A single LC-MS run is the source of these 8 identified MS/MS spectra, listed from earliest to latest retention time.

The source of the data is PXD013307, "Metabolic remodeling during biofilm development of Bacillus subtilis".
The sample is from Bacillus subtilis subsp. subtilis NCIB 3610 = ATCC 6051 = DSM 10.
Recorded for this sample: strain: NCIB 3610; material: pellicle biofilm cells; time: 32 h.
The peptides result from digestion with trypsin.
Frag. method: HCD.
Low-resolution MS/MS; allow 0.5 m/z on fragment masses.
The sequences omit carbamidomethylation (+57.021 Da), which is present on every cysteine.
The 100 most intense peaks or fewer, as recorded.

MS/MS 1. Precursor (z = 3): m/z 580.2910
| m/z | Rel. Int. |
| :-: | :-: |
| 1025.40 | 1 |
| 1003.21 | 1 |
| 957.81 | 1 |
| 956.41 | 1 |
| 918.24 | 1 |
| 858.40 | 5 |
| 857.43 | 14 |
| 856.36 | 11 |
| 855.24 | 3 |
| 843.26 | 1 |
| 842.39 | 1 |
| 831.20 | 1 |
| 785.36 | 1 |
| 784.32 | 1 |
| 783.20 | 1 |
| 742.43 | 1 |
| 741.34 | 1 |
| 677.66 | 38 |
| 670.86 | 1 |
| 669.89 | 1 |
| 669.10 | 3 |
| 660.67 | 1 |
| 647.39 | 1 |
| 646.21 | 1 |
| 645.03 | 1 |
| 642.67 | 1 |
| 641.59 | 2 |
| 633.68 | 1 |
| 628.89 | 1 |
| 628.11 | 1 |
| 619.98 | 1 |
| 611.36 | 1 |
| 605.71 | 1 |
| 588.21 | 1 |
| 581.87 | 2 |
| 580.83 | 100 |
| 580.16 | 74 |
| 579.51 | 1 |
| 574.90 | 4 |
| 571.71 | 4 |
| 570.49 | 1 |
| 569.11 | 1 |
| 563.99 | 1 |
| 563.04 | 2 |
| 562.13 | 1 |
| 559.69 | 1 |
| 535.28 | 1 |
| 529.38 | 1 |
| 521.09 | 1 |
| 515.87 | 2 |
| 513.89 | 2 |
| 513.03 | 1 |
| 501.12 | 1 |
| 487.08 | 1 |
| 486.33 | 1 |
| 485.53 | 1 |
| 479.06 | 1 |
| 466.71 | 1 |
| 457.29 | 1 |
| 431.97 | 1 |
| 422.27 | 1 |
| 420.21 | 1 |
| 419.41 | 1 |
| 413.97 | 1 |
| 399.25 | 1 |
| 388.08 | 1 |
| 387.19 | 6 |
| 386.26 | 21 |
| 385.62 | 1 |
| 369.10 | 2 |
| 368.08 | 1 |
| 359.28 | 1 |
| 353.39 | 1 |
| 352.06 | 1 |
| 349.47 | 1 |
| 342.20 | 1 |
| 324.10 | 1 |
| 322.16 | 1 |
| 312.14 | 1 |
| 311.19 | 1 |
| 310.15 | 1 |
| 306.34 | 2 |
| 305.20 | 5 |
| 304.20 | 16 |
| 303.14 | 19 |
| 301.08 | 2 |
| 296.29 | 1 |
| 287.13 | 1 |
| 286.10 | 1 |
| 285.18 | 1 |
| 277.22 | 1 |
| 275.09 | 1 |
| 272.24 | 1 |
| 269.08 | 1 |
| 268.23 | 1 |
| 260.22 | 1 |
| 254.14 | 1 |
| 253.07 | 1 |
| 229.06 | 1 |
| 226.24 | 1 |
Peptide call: YHRRPGSMGPVDPNR
Probability correct: 0.90
Other candidates: none close
Calculated mass: 1737.8482 Da
Cleavages seen: 2 of 14
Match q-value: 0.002
Fragment assignments: 677.66: b12 2+, 386.26: y3, 387.19: y3 M+1, 301.08: b2

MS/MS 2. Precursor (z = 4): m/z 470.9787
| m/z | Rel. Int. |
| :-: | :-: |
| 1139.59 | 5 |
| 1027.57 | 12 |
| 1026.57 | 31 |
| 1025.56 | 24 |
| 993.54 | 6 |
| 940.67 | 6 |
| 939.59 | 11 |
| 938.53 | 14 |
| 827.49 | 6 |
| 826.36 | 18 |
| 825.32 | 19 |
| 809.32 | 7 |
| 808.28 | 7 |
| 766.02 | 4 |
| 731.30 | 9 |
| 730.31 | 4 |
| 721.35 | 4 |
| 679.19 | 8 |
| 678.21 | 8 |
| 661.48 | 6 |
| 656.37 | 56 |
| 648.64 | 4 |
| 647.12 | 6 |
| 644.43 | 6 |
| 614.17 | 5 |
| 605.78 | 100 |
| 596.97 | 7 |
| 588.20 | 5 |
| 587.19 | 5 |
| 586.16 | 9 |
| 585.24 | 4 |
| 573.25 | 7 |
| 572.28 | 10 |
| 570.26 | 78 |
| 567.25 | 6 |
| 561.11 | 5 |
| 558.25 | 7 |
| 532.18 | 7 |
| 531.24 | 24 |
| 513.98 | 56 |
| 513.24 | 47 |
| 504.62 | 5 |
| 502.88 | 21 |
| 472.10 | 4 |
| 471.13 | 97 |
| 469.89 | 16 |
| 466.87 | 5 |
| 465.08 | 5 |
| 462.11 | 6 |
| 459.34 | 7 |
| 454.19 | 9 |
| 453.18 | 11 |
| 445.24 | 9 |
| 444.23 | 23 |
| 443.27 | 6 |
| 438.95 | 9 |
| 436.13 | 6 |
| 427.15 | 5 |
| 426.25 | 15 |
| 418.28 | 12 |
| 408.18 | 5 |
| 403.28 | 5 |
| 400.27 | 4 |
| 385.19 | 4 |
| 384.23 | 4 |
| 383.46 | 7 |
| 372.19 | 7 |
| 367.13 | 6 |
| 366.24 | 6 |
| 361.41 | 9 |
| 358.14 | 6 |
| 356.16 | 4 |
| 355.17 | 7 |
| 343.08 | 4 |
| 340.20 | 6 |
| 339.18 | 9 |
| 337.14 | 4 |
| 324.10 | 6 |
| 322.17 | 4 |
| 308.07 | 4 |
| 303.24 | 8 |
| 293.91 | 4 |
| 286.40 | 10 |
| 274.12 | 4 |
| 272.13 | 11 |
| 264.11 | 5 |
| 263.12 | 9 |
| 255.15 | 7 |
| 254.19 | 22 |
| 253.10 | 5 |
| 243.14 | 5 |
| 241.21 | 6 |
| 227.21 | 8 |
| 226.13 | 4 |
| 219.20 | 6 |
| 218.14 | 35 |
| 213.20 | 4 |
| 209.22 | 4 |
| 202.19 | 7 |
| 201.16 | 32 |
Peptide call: FWHDYQSGESLLDRK
Probability correct: 0.99
Other candidates: none close
Calculated mass: 1879.8853 Da
Cleavages seen: 8 of 14
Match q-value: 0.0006
Fragment assignments: 513.24: y4-H2O, 531.24: y4, 502.88: y9 2+, 418.28: y3, 453.18: b3-H2O, 731.30: y6, 586.16: b4, 303.24: y2, 459.34: y8 2+, 532.18: y4 M+1, 644.43: y5

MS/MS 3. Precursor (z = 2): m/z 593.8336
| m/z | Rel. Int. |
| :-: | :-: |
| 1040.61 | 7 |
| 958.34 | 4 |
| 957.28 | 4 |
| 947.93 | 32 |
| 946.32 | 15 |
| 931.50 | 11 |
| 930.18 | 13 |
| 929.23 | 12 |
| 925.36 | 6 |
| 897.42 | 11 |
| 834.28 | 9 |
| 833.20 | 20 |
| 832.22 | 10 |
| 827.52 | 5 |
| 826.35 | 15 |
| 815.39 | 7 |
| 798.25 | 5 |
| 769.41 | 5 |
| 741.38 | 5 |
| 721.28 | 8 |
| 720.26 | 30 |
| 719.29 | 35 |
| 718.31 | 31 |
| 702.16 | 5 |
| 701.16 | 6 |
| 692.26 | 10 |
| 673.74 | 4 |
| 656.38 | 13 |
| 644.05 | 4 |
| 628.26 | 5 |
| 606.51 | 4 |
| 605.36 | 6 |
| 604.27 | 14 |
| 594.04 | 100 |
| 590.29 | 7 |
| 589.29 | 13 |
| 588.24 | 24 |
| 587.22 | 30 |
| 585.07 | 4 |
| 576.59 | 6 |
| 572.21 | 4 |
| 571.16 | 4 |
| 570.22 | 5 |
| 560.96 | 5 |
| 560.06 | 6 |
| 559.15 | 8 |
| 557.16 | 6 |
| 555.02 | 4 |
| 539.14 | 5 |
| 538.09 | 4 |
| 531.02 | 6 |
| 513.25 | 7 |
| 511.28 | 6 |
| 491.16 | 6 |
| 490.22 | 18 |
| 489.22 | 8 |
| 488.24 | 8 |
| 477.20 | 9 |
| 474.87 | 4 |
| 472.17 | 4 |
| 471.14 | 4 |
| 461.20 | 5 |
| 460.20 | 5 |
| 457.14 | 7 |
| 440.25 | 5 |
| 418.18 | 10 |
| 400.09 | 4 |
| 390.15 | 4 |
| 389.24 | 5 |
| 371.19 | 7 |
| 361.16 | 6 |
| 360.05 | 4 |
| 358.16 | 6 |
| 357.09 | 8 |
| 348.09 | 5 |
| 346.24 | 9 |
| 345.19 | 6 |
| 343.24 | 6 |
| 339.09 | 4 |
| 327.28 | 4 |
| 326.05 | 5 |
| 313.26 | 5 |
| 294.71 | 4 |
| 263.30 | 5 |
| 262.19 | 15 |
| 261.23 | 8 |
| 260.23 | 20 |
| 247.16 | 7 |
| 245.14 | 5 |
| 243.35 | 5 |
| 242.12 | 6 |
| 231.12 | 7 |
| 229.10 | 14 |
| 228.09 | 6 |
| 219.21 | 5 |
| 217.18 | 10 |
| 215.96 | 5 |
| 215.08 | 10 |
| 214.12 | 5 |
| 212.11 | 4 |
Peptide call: RDVWVIGVDK
Probability correct: 0.90
Other candidates: none close
Calculated mass: 1185.6506 Da
Cleavages seen: 7 of 9
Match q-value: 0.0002
Fragment assignments: 262.19: y2, 826.35: b7, 656.38: b5, 897.42: y8-H2O or a8, 418.18: y4, 1040.61: b9, 371.19: b3, 557.16: b4, 361.16: y3, 769.41: b6, 827.52: b7 M+1, 585.07: p-H2O 2+

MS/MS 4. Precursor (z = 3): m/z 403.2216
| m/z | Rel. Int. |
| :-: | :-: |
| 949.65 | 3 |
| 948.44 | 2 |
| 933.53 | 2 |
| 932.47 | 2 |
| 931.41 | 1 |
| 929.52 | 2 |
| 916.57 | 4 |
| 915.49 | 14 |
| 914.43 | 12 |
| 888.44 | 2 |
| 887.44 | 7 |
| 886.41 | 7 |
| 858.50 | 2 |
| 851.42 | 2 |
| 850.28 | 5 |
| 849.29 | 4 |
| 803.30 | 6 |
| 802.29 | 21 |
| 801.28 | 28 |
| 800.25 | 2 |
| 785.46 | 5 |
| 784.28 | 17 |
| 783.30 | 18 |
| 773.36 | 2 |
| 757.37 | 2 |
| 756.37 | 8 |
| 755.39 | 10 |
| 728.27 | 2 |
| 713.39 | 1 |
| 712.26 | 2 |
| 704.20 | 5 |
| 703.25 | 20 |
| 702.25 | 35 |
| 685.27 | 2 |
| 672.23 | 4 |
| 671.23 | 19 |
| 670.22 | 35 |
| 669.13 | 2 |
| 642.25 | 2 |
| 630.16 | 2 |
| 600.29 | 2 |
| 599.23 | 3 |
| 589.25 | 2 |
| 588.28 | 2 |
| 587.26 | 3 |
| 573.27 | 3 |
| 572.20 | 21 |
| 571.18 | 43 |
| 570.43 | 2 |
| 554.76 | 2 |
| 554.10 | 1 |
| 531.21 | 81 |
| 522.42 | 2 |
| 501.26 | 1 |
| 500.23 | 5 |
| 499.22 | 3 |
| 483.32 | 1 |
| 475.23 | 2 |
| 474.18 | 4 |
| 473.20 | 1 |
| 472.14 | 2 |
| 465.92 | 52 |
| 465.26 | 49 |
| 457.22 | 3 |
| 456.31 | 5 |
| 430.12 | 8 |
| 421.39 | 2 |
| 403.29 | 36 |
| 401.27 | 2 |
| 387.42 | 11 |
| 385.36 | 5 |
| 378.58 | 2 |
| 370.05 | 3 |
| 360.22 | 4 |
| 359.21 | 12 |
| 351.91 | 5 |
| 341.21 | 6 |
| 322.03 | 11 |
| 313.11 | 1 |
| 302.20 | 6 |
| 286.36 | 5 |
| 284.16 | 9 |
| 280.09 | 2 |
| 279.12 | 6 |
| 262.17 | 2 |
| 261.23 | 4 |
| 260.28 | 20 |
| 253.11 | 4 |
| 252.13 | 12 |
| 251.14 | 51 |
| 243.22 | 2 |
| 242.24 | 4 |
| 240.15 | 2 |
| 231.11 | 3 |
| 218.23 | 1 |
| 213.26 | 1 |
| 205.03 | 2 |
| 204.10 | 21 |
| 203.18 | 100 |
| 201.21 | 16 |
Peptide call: FMALRDDVLK
Probability correct: 0.99
Other candidates: none close
Calculated mass: 1206.6431 Da
Cleavages seen: 6 of 9
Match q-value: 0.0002
Fragment assignments: 531.21: b9 2+ or y9 2+, 251.14: a2, 465.26: y8 2+, 260.28: y2, 359.21: y3, 322.03: a3, 430.12: y7 2+, 279.12: b2, 849.29: b7, 360.22: y3 M+1, 474.18: y4, 589.25: y5, 929.52: y8

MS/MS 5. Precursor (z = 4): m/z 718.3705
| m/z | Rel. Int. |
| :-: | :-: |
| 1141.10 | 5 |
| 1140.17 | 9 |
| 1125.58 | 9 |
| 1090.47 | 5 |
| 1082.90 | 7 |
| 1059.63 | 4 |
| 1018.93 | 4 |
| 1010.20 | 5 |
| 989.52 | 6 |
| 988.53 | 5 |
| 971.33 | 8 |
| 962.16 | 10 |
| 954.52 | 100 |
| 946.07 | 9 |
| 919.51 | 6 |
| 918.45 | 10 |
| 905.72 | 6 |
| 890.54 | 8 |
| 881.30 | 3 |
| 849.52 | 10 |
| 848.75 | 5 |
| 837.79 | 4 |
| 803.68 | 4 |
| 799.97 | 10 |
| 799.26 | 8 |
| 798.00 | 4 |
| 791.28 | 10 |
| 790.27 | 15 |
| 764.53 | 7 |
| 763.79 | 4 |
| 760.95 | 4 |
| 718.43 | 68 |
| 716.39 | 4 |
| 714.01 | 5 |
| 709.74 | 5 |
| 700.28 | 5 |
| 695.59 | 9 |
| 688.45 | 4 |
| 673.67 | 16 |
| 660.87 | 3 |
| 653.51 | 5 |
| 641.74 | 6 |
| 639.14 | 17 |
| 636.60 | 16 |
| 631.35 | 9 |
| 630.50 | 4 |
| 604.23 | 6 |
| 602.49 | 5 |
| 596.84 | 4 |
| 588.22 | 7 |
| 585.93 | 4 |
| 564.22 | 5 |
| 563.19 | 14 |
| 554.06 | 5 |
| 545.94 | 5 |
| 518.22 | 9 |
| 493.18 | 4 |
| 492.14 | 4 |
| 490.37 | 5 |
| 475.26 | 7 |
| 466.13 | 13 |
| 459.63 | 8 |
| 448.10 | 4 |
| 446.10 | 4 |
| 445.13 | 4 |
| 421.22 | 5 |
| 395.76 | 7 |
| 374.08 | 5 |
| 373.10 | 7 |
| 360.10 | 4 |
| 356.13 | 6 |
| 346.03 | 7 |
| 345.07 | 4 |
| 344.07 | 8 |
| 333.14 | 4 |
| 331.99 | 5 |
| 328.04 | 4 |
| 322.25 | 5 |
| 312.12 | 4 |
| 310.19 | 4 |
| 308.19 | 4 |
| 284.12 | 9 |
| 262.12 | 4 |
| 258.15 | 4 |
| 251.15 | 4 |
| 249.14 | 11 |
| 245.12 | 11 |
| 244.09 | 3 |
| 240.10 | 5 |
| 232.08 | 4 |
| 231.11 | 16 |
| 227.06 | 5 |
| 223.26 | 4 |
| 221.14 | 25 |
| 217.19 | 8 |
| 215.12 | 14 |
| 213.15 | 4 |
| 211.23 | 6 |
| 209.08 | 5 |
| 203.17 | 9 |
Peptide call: LTFTEDEQPIVAHIWGDKPENFRK
Probability correct: 0.99
Other candidates: none close
Calculated mass: 2869.4399 Da
Cleavages seen: 7 of 23
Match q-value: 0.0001
Fragment assignments: 636.60: y16 3+, 790.27: y6, 215.12: b2, 791.28: y6 M+1, 918.45: y7, 695.59: y11 2+, 1140.17: y19 2+, 344.07: b3-H2O, 1090.47: y9

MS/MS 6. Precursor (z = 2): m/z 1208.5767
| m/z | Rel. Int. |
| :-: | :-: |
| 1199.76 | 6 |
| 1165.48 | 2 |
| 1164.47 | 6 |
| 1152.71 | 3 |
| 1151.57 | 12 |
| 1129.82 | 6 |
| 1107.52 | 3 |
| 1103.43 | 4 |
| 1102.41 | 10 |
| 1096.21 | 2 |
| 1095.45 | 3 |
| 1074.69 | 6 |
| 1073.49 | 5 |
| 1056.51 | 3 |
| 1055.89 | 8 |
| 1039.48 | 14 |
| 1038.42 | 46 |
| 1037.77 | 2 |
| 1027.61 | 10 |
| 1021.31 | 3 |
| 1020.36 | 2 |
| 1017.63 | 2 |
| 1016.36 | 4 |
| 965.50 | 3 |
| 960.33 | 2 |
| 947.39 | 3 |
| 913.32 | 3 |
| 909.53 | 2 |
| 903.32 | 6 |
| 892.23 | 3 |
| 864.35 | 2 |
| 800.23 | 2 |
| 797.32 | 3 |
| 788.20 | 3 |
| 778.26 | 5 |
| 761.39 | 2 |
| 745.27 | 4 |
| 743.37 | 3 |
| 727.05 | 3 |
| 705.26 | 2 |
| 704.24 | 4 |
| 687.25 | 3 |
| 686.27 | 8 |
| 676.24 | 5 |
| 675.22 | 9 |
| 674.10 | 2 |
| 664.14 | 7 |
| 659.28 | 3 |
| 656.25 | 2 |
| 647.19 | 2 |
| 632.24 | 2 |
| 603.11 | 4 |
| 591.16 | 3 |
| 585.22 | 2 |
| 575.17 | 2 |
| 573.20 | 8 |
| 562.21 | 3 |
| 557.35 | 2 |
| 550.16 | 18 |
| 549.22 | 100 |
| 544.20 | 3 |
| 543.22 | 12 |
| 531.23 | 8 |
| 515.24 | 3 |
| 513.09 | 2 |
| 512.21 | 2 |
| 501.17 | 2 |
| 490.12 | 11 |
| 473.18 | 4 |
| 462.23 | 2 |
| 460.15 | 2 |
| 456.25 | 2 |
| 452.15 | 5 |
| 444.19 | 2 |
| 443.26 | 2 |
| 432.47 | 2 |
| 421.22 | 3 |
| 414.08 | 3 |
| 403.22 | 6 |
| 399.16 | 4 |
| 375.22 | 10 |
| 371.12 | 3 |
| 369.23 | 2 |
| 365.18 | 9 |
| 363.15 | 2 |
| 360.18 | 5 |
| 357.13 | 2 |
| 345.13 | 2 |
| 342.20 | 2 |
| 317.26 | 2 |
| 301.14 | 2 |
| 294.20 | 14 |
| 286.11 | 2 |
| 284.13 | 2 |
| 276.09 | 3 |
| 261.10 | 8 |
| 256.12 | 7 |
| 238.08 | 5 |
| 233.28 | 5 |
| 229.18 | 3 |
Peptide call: TGFGPMLGGFHYLPYNDPSAFK
Probability correct: 0.99
Other candidates: none close
Calculated mass: 2415.1358 Da
Cleavages seen: 14 of 21
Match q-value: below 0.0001
Fragment assignments: 549.22: y5, 1038.42: y9, 550.16: y5 M+1, 1039.48: y9 M+1, 294.20: y2, 1151.57: y10, 1027.61: y18 2+, 1102.41: b11, 365.18: y3, 686.27: b7-H2O, 573.20: b6-H2O, 531.23: y5-H2O, 452.15: y4, 778.26: y7, 704.24: b7, 1103.43: b11 M+1, 1152.71: y10 M+1, 743.37: b8-H2O, 591.16: b6, 947.39: b10-H2O, 965.50: b10, 687.25: b7-H2O M+1, 276.09: y2-H2O, 761.39: b8, 705.26: b7 M+1, 345.13: b4-H2O, 460.15: b5, 363.15: b4

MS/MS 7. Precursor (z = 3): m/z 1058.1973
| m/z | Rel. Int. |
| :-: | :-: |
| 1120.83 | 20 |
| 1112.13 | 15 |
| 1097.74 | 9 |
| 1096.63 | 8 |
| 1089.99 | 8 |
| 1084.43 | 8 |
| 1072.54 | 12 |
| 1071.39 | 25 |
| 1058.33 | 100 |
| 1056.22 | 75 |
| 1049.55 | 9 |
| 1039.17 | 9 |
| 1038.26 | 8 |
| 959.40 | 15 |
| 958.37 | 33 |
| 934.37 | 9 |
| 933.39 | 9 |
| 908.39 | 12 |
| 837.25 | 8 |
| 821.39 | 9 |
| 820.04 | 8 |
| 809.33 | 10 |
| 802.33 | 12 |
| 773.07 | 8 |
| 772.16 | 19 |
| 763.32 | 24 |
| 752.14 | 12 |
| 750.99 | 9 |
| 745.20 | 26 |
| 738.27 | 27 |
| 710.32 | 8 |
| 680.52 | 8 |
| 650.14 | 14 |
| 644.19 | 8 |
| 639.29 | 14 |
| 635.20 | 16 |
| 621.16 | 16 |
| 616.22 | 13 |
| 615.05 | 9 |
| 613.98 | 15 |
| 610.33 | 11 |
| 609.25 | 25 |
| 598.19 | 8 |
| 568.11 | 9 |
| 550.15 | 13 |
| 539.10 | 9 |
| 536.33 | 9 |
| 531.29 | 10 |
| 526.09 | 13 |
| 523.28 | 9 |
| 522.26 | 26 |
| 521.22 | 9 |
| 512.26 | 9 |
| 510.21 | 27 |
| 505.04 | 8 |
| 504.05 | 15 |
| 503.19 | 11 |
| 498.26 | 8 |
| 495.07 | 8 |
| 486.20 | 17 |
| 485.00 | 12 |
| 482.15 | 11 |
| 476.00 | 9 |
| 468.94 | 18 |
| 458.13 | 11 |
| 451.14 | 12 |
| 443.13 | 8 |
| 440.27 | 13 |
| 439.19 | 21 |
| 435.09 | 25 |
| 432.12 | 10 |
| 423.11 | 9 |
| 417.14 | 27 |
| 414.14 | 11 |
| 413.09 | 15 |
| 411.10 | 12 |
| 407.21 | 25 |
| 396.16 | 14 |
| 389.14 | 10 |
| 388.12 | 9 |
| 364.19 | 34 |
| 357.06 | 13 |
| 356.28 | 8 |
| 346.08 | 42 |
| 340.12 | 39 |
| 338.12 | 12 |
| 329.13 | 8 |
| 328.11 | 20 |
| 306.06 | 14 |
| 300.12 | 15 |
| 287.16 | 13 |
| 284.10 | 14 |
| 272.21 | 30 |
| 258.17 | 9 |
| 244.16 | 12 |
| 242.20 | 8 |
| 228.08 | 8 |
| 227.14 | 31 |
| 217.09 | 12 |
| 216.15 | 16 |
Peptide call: ESFASQLGIEPELVAVSSTGVIGEHLDMEK
Probability correct: 0.99
Other candidates: none close
Calculated mass: 3171.5646 Da
Cleavages seen: 11 of 29
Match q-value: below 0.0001
Fragment assignments: 364.19: b3, 958.37: y8, 522.26: y4 or b5, 435.09: b4, 407.21: y3, 1071.39: y9, 763.32: b7, 1120.83: y21 2+, 772.16: y6, 635.20: y5, 959.40: y8 M+1, 650.14: b6, 802.33: b8-H2O, 1072.54: y9 M+1, 389.14: y3-H2O, 933.39: b9, 536.33: y9 2+, 837.25: y16 2+, 773.07: y6 M+1

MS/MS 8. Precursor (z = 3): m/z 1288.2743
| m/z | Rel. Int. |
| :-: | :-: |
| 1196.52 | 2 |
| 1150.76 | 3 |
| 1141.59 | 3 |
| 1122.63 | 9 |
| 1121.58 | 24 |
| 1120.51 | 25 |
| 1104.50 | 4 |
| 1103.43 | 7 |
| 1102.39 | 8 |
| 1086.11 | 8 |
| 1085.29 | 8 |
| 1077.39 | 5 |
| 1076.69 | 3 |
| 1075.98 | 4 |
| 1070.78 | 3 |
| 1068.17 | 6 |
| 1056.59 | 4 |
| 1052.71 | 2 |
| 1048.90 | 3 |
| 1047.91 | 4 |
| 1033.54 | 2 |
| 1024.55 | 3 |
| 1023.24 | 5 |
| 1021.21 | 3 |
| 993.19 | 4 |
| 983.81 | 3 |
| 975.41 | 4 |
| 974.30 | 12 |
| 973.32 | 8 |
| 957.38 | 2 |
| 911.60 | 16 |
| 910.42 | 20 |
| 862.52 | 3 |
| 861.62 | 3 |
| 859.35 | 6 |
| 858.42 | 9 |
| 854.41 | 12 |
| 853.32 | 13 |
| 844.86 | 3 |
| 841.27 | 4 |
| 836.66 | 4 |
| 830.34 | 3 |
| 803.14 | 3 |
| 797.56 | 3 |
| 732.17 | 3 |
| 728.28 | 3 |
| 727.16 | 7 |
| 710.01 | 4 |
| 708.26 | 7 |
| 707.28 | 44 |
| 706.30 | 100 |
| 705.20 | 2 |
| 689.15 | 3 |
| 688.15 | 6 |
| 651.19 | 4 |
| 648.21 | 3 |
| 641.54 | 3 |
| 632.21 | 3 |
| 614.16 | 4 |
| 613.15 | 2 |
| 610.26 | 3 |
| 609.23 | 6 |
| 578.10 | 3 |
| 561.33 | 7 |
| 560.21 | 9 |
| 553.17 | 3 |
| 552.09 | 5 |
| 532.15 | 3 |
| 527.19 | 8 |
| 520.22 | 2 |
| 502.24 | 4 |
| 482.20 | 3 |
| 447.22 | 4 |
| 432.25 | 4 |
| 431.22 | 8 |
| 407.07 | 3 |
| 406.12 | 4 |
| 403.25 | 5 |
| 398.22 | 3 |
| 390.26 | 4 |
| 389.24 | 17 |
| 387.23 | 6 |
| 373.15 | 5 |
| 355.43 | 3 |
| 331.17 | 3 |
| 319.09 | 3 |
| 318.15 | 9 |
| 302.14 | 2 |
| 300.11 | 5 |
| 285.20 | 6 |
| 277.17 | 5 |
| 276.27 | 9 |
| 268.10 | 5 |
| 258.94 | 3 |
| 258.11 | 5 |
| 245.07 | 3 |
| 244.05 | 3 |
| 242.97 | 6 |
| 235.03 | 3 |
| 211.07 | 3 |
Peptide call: QRIESLMDEQSFEEFNQGMLSENPLGFPGYLEK
Probability correct: 0.99
Other candidates: none close
Calculated mass: 3861.7866 Da
Cleavages seen: 12 of 32
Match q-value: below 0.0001
Fragment assignments: 706.30: y6, 707.28: y6 M+1, 1120.51: y10, 910.42: y8, 389.24: y3, 853.32: y7, 858.42: b7, 527.19: b4, 973.32: b8, 1102.39: b9, 1103.43: b9 M+1, 859.35: b7 M+1, 609.23: y5, 614.16: b5, 390.26: y3 M+1, 398.22: b3, 610.26: y5 M+1